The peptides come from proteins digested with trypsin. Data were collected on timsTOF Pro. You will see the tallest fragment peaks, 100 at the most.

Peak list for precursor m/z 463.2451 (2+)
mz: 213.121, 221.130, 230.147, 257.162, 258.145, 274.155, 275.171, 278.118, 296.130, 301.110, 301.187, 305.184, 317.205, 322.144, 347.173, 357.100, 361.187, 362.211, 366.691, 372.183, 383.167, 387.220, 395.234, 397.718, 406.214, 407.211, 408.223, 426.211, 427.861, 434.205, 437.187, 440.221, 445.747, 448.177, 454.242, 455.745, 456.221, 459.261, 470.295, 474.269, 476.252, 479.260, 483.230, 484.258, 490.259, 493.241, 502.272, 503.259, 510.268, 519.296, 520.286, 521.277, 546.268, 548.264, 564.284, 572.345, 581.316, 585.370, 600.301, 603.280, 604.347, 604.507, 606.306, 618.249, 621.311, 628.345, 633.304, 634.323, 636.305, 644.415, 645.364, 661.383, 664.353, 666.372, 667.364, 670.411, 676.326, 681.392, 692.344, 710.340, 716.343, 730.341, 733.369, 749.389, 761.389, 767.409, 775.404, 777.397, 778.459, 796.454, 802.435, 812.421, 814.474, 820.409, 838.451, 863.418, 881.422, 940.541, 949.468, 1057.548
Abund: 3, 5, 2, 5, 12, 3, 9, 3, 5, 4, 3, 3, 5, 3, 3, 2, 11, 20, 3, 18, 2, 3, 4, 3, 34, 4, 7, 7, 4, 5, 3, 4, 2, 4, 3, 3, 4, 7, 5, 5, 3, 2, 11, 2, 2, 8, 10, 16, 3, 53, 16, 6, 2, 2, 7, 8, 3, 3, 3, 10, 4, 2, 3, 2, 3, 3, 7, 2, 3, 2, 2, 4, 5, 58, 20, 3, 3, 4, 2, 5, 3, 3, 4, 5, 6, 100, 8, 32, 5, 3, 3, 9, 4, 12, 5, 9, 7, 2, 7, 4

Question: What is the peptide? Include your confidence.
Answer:
  SATFLMQK	0.99

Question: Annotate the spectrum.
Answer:
- y2-H2O, 257.162
- y2-NH3, 258.145
- y2, 275.171
- int. TFL, 362.211
- y3, 406.214
- parent-H2O++, 454.242
- b5-H2O, 502.272
- y4, 519.296
- b5, 520.286
- b6-H2O, 633.304
- y5, 666.372
- y6-H2O, 749.389
- y6, 767.409
- y7, 838.451

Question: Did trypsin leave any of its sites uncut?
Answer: No missed cleavages.